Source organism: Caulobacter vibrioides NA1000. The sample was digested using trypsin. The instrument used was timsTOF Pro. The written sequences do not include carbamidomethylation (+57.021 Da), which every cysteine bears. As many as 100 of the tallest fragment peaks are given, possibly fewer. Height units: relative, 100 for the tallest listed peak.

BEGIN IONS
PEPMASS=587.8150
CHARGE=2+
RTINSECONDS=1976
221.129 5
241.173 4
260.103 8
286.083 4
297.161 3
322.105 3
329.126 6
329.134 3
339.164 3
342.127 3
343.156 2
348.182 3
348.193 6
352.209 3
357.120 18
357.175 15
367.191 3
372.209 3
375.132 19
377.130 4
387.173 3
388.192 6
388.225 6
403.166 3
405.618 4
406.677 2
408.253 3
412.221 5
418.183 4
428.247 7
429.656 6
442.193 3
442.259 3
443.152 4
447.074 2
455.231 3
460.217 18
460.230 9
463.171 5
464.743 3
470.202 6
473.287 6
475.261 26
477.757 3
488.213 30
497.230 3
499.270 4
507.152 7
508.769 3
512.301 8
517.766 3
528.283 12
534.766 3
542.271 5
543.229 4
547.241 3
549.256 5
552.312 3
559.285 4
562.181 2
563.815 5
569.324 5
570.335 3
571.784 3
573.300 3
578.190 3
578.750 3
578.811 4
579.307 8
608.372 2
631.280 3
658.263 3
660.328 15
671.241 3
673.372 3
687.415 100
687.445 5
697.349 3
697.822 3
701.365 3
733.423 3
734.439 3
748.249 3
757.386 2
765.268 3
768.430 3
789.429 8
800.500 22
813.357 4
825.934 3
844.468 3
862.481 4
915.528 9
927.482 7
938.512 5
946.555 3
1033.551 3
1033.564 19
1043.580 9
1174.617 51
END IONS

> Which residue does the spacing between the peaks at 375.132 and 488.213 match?
A gap of 113.081 fits leucine or isoleucine (L/I), residue mass 113.084.

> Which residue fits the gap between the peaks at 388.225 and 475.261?
A difference of 87.036 is observed; it matches serine (S), residue mass 87.032.

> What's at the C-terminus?
Arginine, symbol R.

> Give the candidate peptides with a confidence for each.
MGADLVISNVR
Certainty: 0.99

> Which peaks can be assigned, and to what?
388.225: y3 +NVR
475.261: y4 +S
687.415: y6 +VI
800.500: y7 +L
915.528: y8 +D
1043.580: y10 +GA
260.103: b3 +MGA
375.132: b4 +D
488.213: b5 +L
570.335: y5-H2O
357.120: b4-H2O
470.202: b5-H2O
578.811: precursor-H2O(2+)
579.307: precursor-NH3(2+)
1174.617: precursor
357.175: int GADL